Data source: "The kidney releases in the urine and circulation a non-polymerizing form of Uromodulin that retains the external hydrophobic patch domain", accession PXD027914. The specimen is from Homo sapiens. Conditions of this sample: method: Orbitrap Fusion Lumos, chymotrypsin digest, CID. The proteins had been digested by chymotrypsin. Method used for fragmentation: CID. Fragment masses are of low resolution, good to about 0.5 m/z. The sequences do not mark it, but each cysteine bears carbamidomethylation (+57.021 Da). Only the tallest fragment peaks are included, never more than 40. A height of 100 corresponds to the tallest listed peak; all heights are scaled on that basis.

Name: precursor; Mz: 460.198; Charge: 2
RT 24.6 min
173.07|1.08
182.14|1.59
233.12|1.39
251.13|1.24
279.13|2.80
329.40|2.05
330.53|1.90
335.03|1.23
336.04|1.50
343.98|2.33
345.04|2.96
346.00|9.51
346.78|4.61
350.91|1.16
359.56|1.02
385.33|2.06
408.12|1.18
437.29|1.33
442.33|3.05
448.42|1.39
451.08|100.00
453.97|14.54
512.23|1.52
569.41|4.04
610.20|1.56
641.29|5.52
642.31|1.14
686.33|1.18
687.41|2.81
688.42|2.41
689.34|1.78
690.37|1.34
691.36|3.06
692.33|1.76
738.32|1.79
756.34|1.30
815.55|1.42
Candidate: YDEMAKY
Match confidence: probable, 85%
Next best: none in contention
Modified residues: none; Elemental formula: C41H58N8O14S; Explained intensity: 57%; Bonds covered: 1 of 6; Neutral mass: 918.381 Da; Peptide ends: one end was not made by the enzyme
Identified fragments: 279.13: b2; 451.08: precursor-H2O²⁺; 641.29: y5; 642.31: y5+i